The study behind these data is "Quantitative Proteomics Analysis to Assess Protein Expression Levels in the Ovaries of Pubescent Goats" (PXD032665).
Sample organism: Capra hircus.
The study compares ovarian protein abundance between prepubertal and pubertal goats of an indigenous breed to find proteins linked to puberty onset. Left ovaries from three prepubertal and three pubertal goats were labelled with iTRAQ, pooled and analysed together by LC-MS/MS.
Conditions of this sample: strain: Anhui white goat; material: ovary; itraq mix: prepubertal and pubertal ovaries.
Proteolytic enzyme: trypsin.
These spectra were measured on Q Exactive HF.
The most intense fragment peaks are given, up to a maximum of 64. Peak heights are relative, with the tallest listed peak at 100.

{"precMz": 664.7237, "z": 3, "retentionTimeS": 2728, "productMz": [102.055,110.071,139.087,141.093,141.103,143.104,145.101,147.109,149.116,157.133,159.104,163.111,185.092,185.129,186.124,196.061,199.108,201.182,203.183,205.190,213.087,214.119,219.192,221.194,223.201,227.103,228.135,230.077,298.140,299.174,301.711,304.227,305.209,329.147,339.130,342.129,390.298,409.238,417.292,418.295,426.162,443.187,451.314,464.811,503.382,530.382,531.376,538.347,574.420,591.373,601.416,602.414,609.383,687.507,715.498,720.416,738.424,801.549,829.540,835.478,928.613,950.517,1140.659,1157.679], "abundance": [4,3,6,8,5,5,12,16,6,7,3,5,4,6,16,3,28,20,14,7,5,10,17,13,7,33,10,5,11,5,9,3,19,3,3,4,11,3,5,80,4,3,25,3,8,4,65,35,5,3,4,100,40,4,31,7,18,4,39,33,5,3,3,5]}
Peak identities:
m/z 451.314: y1 +K[+304.2054]
m/z 538.347: y2 +S
m/z 609.383: y3 +A
m/z 738.424: y4 +E
m/z 835.478: y5 +P
m/z 418.295: b1 +[+304.2054]-L
m/z 531.376: b2 +I
m/z 602.414: b3 +A
m/z 715.498: b4 +I
m/z 829.540: b5 +N
m/z 928.613: b6 +V
m/z 1157.679: b8 +ND
m/z 591.373: y3-H2O
m/z 720.416: y4-H2O
m/z 409.238: y5-H2O++
m/z 1140.659: b8-NH3
m/z 390.298: a1
m/z 503.382: a2
m/z 574.420: a3
m/z 687.507: a4
m/z 801.549: a5
m/z 157.133: internal IA-CO
m/z 185.092: internal DP-CO
m/z 185.129: internal IA
m/z 186.124: internal NV-CO
m/z 199.108: internal PE-CO
m/z 213.087: internal DP
m/z 214.119: internal NV
m/z 227.103: internal PE
m/z 228.135: internal IN
m/z 230.077: internal ND
m/z 298.140: internal PEA
m/z 342.129: internal DPE
m/z 443.187: internal NVND
m/z 102.055: E immonium
m/z 305.209: tag ion
Shortlist:
- [+304.2054]-LIAINVNDPEASK[+304.2054], 0.99
Modified residues: an iTRAQ 8-plex tag on the N-terminus and an iTRAQ 8-plex tag on K13
Formula: C74[13C]14H150N22[15N]2O27
Theoretical neutral mass: 1991.1513 Da
Precursor error: -1.0 ppm
Explained intensity: 78%
Bonds covered: 11 of 12
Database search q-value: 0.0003
Order taken from the database: N7-D8